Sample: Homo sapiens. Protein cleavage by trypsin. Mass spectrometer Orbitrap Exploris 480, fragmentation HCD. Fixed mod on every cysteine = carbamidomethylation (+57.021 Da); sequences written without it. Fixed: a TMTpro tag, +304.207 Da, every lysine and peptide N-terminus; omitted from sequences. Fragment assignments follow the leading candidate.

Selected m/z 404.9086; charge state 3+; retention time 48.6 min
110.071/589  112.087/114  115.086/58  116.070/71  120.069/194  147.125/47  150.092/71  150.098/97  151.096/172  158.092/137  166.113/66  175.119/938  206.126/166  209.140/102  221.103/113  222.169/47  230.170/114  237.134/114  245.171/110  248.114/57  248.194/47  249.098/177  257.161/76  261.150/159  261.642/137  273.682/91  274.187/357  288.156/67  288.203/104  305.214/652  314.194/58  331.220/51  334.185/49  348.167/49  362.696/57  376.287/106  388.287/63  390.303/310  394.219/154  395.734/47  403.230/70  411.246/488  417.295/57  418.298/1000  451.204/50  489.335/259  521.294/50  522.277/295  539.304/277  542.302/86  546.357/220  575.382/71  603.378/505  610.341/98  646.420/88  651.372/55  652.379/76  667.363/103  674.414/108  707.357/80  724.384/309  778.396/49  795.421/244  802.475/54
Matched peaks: H immonium 110.071; R-NH3 immonium 112.087; y1-NH3 158.092; y1 175.119; y3++ 206.126; internal HV-CO 209.140; internal HV 237.134; y2-NH3 257.161; y4-NH3++ 261.642; y2 274.187; whole tag 305.214; y6++ 334.185; y7++ 362.696; a1 390.303; y3-NH3 394.219; y3 411.246; b1 418.298; b2 489.335; y4-H2O 521.294; y4-NH3 522.277; y4 539.304; b3 546.357; a4 575.382; b4 603.378; y5 610.341; a5 646.420; y6 667.363; b5 674.414; y7-NH3 707.357; y7 724.384; y8-NH3 778.396; y8 795.421; b6 802.475
Candidates:
* LAGGAQHVR [99%]
Modified residues: only the fixed ones | Monoisotopic mass: 1211.7059 Da | Mass error: -1.6 ppm | Explained intensity: 76% | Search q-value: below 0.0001 | Protein match: WW domain-containing transcription regulator protein 1 (WWTR1, Q9GZV5) | Protein positions: 78-86 | Species: Homo sapiens | Observed mass: 1211.704 Da